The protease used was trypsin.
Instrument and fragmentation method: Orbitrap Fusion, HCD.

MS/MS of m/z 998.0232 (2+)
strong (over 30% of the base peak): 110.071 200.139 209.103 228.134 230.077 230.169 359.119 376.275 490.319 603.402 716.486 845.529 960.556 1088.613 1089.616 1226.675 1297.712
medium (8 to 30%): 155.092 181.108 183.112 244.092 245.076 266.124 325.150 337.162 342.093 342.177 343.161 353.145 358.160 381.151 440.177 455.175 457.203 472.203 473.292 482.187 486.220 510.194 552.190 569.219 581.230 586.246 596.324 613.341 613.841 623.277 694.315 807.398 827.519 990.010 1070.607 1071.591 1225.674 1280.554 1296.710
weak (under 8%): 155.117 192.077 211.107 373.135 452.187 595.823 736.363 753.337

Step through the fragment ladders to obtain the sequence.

In neutral form, the 2+ precursor at m/z 998.0232 has a mass of 1994.032 Da.

The y series is read from the C-terminus and starts from water plus a proton (19.018):
y1 376.275: +357.257 = K(+229.16)
y2 490.319: +114.044 = N
y3 603.402: +113.083 = L/I
y4 716.486: +113.084 = L/I
y5 845.529: +129.043 = E
y6 960.556: +115.027 = D
y7 1088.613: +128.057 = Q
y8 1225.674: +137.061 = H
y9 1296.710: +71.036 = A
Subtract the last y ion from the whole peptide (MH+): 698.33 = unidentified residues

In the b series, reading runs from the N-terminus and begins at a proton (1.007):
b2 228.134: +227.127 = a gap that could be A + R, or L/I + N, or Q + V
b3 342.177: +114.043 = N
b4 457.203: +115.026 = D
b5 586.246: +129.043 = E

The complement of y 1296.710 lies 113.09 from b 586.246: L/I

Partial sequence: [227.127]NDELAHQDELLNK[TMT6plex]. I and L are not distinguished.

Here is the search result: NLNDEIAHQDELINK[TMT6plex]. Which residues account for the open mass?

227.127: NL, 227.127 by calculation
Its calculated mass is 1994.027 Da, and the precursor gives 1994.032.

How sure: 99%
Peaks accounted for:
imm(H): 110.071
internal AH-CO: 181.108
a2: 200.139
internal AH: 209.103
b2-NH3: 211.107
b2: 228.134
internal ND: 230.077
cleaved tag: 230.169
internal QD: 244.092
internal DE: 245.076
internal HQ: 266.124
b3-NH3: 325.150
internal AHQ: 337.162
b3: 342.177
internal LND: 343.161
internal DEI: 358.160
internal NDE: 359.119
internal QDE: 373.135
y1: 376.275
internal HQD: 381.151
b4-NH3: 440.177
internal AHQD: 452.187
b4: 457.203
internal LNDE: 472.203
y2-NH3: 473.292
internal QDEL: 486.220
y2: 490.319
internal HQDE: 510.194
b5-NH3: 569.219
b5: 586.246
y3: 603.402
y8++: 613.341
y8++ 13C: 613.841
y4: 716.486
b7-NH3: 753.337
y5-H2O: 827.519
y5: 845.529
y6: 960.556
y7-H2O: 1070.607
y7-NH3: 1071.591
y7: 1088.613
y7 13C: 1089.616
y8: 1225.674
y8 13C: 1226.675
y9: 1296.710